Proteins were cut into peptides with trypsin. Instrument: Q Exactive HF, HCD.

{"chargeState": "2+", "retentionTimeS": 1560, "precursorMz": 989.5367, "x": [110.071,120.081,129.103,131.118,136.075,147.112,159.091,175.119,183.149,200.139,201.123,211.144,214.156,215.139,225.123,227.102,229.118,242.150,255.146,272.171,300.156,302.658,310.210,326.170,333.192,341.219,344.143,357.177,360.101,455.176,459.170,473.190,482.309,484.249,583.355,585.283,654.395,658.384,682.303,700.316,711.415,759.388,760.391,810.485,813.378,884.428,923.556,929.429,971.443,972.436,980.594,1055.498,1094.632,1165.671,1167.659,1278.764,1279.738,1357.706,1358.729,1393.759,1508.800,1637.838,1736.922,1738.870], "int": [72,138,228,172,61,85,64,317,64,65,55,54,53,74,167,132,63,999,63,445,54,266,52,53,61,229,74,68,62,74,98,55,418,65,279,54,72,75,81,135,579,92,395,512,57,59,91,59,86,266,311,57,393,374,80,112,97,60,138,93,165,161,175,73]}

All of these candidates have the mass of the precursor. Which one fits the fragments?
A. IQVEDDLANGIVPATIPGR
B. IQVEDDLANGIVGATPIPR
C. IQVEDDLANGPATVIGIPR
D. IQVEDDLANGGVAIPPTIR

B; IQVEDDLANGIVGATPIPR. b and y ions that find a matching peak: 18 for A, 20 for B, 17 for C and 17 for D.

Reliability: 0.99
Ion assignments: 175.119: y1, 272.171: y2, 482.309: y4, 583.355: y5, 654.395: y6, 711.415: y7, 810.485: y8, 980.594: y10, 1094.632: y11, 1165.671: y12, 1278.764: y13, 1508.800: y15, 1637.838: y16, 1736.922: y17, 242.150: b2, 341.219: b3, 585.283: b5, 700.316: b6, 884.428: b8, 1055.498: b10, 255.146: y2-NH3, 225.123: b2-NH3, 682.303: b6-H2O, 214.156: a2, 183.149: internal PI-CO, 201.123: internal VE-CO, 211.144: internal PI, 229.118: internal VE, 300.156: internal DLA, 344.143: internal VED, 357.177: internal QVE, 360.101: internal EDD, 459.170: internal VEDD, 473.190: internal EDDL